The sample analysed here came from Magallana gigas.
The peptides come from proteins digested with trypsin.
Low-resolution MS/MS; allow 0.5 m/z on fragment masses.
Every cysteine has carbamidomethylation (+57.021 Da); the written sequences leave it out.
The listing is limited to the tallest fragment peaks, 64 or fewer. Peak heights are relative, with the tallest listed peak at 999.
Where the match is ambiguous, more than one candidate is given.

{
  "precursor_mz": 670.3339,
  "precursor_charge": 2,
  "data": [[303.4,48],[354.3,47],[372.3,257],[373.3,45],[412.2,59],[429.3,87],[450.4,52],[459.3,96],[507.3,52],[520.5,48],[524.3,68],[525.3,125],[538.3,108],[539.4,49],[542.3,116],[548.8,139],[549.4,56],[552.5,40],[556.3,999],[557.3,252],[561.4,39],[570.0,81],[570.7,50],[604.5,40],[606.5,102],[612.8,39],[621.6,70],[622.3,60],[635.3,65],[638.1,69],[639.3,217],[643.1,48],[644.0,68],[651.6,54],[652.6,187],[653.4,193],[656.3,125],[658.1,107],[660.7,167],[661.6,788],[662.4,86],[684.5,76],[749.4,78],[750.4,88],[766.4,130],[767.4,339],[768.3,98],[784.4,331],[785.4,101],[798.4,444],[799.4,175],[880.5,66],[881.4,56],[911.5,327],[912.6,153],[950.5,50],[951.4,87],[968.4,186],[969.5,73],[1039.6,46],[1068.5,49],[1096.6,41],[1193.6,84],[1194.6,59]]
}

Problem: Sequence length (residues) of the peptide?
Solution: 13 residues long.

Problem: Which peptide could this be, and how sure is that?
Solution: AGDGQLNQPSPQK
Reliability: 0.99

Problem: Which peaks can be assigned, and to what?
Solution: 556.3 = y(5) | 661.6 = precursor-H2O++ | 798.4 = y(7) | 767.4 = b(8)-NH3 | 784.4 = b(8) | 911.5 = y(8) | 372.3 = y(3) | 557.3 = y(5) isotope | 639.3 = b(7)-NH3 | 968.4 = b(10) | 799.4 = y(7) isotope | 912.6 = y(8) isotope | 548.8 = y(10)++ | 766.4 = b(8)-H2O | 656.3 = b(7) | 525.3 = b(6)-NH3 | 542.3 = b(6) | 538.3 = y(5)-H2O | 606.5 = y(11)++ | 785.4 = b(8) isotope | 768.3 = b(8)-NH3 isotope | 459.3 = y(4) | 951.4 = b(10)-NH3 | 429.3 = b(5) | 1193.6 = b(12) | 684.5 = y(6) | 969.5 = b(10) isotope | 524.3 = b(6)-H2O | 412.2 = b(5)-NH3 | 881.4 = b(9) | 950.5 = b(10)-H2O | 354.3 = y(3)-H2O | 1039.6 = y(9) | 373.3 = y(3) isotope | 1096.6 = y(10)

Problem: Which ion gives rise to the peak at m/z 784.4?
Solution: The annotation at m/z 784.4 is b(8), which stands for the first 8 residues (AGDGQLNQ), charge 1+.

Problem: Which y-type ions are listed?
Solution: y3, y4, y5, y6, y7, y8, y9, y10 and y11.